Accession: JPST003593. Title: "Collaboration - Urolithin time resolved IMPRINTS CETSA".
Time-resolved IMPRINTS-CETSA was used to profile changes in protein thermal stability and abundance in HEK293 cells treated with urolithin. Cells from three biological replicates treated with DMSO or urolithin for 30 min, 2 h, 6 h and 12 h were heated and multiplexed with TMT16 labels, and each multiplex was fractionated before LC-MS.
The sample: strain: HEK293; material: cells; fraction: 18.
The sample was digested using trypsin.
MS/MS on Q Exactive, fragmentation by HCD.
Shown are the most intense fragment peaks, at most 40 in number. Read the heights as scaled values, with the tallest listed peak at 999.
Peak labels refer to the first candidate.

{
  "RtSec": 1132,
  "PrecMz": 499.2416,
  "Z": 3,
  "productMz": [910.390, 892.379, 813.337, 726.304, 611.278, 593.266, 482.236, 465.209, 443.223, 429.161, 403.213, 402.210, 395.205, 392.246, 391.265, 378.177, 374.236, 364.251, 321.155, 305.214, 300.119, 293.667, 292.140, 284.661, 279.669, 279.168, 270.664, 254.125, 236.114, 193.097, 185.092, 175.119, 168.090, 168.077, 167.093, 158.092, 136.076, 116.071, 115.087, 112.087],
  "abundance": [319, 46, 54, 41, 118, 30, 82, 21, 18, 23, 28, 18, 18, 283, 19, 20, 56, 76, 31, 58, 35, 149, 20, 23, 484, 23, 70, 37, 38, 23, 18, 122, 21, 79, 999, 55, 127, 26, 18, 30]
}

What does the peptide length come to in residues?
Residues: 10.

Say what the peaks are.
175.12: y1 +R
395.21: y3 +GY
482.24: y4 +S
611.28: y5 +E
726.30: y6 +D
813.34: y7 +S
910.39: y8 +P
392.25: b1 +[TMTpro]-S
293.67: b2^2+ +H[Carbamidomethyl]
443.22: b5^2+ +PSD
158.09: y1-NH3
321.16: y2-NH3
378.18: y3-NH3
465.21: y4-NH3
593.27: y5-H2O
892.38: y8-H2O
284.66: b2-H2O^2+
364.25: a1
185.09: internal-PS
292.14: internal-H[Carbamidomethyl]P
300.12: internal-PSD
429.16: internal-PSDE
112.09: Imm-R-NH3
136.08: Imm-Y
305.21: intact tag

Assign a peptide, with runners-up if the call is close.
[TMTpro]-SH[Carbamidomethyl]PSDESGYR [probable, 90%]

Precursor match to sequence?
Theoretical m/z = 499.2414, thus error = +0.4 ppm.